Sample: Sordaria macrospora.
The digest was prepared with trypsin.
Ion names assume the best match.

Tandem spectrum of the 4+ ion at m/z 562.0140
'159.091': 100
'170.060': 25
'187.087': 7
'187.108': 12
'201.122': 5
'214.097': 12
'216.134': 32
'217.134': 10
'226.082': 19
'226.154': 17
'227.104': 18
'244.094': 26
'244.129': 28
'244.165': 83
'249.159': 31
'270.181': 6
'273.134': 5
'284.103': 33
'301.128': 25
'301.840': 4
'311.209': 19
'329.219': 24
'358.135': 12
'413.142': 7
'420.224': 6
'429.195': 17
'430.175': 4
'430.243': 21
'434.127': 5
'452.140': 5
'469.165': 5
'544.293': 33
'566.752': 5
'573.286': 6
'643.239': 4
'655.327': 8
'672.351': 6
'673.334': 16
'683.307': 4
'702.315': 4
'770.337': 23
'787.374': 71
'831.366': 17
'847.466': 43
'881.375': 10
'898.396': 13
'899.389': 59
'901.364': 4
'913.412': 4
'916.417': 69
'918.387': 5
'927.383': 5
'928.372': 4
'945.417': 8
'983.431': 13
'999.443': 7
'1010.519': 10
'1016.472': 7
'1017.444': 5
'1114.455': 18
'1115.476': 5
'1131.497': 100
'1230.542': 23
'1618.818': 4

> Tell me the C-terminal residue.
Lysine (K).

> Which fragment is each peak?
244.165 y2, 430.243 y3, 544.293 y4, 673.334 y5, 787.374 y6, 916.417 y7, 301.128 b2, 430.175 b3, 1016.472 b8, 1131.497 b9, 1230.542 b10, 226.154 y2-18, 655.327 y5-18, 898.396 y7-18, 284.103 b2-17, 413.142 b3-17, 643.239 b5-17, 770.337 b6-18, 899.389 b7-18, 999.443 b8-17, 1114.455 b9-17, 273.134 a2, 226.082 NE-18 internal, 244.094 NE internal, 358.135 NEN internal, 159.091 imm W

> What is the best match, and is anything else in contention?
WNEETKEVDVVENENWPK
Match confidence: confident, 99%

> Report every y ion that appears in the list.
y2, y3, y4, y5, y6 and y7.

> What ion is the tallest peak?
For m/z 159.091, the assignment is imm W: the immonium ion of tryptophan.

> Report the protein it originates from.
APP protein (app, Q50JB7), residues 168 to 185.

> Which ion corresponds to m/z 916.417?
The ion y7 accounts for m/z 916.417: the last 7 residues (ENENWPK), charge 1+.